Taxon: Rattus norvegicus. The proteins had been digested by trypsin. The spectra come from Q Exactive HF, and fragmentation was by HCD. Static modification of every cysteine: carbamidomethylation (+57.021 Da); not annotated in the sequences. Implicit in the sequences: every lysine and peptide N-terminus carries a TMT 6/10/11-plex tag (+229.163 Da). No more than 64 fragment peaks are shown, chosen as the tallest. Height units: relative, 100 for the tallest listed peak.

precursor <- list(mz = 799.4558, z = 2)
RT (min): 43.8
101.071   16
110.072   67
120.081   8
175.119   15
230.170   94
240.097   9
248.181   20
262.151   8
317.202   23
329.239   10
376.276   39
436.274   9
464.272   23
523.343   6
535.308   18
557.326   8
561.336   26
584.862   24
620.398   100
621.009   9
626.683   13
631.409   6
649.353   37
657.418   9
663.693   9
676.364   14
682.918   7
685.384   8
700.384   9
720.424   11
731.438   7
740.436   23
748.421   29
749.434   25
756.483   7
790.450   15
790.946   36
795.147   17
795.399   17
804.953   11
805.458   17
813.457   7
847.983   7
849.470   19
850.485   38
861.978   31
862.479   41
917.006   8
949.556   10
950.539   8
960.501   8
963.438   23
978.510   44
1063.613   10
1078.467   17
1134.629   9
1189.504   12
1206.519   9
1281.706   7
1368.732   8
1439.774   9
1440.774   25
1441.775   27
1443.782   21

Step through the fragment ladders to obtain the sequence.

With a charge of 2+, the precursor at m/z 799.4558 amounts to 1596.897 Da as a neutral molecule.

y ladder as read from the C-terminus, with water plus a proton (19.018) as the base:
y1 376.276: +357.258 = K(+229.16)
y2 523.343: +147.067 = F
y3 620.398: +97.055 = P
y4 749.434: +129.036 = E
y5 850.485: +101.051 = T
y6 949.556: +99.071 = V
y7 1063.613: +114.057 = N
y9 1281.706: +218.093 = possibly A + F (order not shown)
Final y -> MH+: 316.20 = S with the terminal +229.16

b fragments, read from the N-terminus, starting with one proton (1.007):
b1 317.202: +316.195 = S with the terminal +229.16
b2 464.272: +147.070 = F
b3 535.308: +71.036 = A
b4 649.353: +114.045 = N
b5 748.421: +99.068 = V
b6 849.470: +101.049 = T
b7 978.510: +129.040 = E
Final b -> MH+ less water: 601.38 = residues left unassigned

Result: SFANVTEPFK, 1596.892 Da (calculated).

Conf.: confident, 99%
Fragment ions: immonium F at 120.081; tag ion at 230.170; b1 at 317.202; y1 at 376.276; a2 at 436.274; b2 at 464.272; y2 at 523.343; b3 at 535.308; y3 at 620.398; b4 at 649.353; a5 at 720.424; y4-H2O at 731.438; b5 at 748.421; y4 at 749.434; parent-H2O++ at 790.450; parent-NH3++ at 790.946; b6 at 849.470; y5 at 850.485; y6 at 949.556; b7-H2O at 960.501; b7 at 978.510; y7 at 1063.613; y8 at 1134.629; y9 at 1281.706
Likely interfering peptide: FSFLSKPVDENHQQDGDDDSLVSR, 4+, precursor 799.15. Ions: y1 at 175.119; y2 at 262.151; y5 at 561.336; y6 at 676.364; y9 at 963.438; y10 at 1078.467; y11 at 1206.519